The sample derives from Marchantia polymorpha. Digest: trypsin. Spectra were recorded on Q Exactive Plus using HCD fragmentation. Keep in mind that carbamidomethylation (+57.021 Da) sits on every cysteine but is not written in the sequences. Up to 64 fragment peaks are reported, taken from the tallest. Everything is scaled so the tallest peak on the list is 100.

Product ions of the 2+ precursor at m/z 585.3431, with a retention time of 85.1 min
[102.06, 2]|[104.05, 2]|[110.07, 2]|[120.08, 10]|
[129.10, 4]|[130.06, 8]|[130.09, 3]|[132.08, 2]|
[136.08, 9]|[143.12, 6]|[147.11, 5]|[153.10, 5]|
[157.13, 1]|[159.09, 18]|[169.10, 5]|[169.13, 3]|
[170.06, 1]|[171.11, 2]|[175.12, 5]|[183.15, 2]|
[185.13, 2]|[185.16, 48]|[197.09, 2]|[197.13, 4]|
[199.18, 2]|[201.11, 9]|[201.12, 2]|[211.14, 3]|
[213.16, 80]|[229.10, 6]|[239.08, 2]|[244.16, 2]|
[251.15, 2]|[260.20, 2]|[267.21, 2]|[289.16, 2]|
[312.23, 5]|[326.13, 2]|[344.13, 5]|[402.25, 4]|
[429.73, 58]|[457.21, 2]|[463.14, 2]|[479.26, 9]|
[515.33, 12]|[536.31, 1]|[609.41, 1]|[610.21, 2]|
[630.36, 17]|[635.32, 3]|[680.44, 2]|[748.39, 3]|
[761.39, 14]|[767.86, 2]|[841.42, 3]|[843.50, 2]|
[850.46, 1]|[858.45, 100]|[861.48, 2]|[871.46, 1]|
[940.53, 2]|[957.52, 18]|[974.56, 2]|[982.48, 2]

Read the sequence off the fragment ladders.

The precursor is at m/z 585.3431, its charge is 2+, and its neutral mass is 1168.672 Da.

Start at 19.018 (water plus a proton) and follow the y series from the C-terminus:
y1 175.12: +156.10 = R
y2 289.16: +114.04 = N
y3 402.25: +113.09 = L/I
y4 515.33: +113.08 = L/I
y5 630.36: +115.03 = D
y6 761.39: +131.03 = M
y7 858.45: +97.06 = P
y8 957.52: +99.07 = V
Between the last y ion and the whole peptide (MH+): 212.16 = a mass that would fit L/I + V

Starting from a proton (1.007), the b series reads from the N-terminus:
b2 213.16: +212.15 = a mass that would fit L/I + V
b3 312.23: +99.07 = V

Combined: [212.15]VPMDLLNR. These steps give only the mass of each gap. Mass does not tell L from I, so L stands for either.

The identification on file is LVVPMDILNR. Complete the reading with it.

212.15: LV, 212.152 by calculation
Peptide mass: 1168.664 Da (calculated).

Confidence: 90%
Annotated peaks: 104.05 = imm(M) | 169.13 = int. VP-28 | 175.12 = y1 | 185.16 = a2 | 197.13 = int. VP | 201.11 = int. PM-28 | 213.16 = b2 | 229.10 = int. PM | 289.16 = y2 | 312.23 = b3 | 344.13 = int. PMD | 402.25 = y3 | 429.73 = y7(2+) | 457.21 = int. PMDI | 479.26 = y8(2+) | 515.33 = y4 | 630.36 = y5 | 761.39 = y6 | 841.42 = y7-17 | 858.45 = y7 | 957.52 = y8